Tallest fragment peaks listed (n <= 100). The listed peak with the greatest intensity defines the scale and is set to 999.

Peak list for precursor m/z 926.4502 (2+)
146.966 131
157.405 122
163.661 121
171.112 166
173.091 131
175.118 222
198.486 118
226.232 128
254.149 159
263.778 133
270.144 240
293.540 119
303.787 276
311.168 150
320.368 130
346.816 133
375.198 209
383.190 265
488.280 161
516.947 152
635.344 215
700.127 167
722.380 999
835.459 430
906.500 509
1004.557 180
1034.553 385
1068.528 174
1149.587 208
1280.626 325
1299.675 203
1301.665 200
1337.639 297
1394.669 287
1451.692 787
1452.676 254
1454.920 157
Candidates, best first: {"IGTEGGGMDQAISFLAER": 0.99}
Modifications: none; Matched intensity: 62%; Cleavages seen: 14 of 17; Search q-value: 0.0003; Observed mass: 1850.886 Da; Cleavage: one end was not made by the enzyme; Order not fixed by the main ion series: I1-G2, T3-E4, A16-E17
Ions assigned: 722.380 y(6), 1451.692 y(14), 906.500 y(8), 835.459 y(7), 1034.553 y(9), 1280.626 y(11), 1337.639 y(12), 1394.669 y(13), 383.190 b(4)-H2O, 175.118 y(1), 635.344 y(5), 375.198 y(3), 1149.587 y(10), 171.112 b(2), 488.280 y(4), 254.149 b(3)-H2O

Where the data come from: The specimen is from Actinia fragacea. Sample details: extract: SDT buffer protein extract, trypsin digest. Protein digestion was performed with trypsin. Note that the data were acquired on Q Exactive HF with HCD fragmentation.